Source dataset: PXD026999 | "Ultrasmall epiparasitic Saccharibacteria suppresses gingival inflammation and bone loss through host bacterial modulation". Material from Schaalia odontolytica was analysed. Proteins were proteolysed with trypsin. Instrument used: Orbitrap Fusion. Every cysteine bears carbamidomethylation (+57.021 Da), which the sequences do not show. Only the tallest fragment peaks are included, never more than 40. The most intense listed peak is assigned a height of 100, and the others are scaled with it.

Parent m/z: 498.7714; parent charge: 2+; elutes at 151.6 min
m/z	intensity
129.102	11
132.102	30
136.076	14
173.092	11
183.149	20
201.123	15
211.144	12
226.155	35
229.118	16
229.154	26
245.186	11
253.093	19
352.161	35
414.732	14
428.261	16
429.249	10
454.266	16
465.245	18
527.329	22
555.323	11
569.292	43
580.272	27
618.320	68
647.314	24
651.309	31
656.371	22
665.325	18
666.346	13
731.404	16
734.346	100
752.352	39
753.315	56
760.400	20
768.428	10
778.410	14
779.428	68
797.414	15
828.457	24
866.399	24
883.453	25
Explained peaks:
m/z 132.102: y1
m/z 229.154: y2
m/z 768.428: y7
m/z 883.453: y8
m/z 229.118: b2
m/z 211.144: y2-H2O
m/z 201.123: a2
Peptide call: LDEANPKPL, more likely than not, 70%
Measured neutral mass: 995.528 Da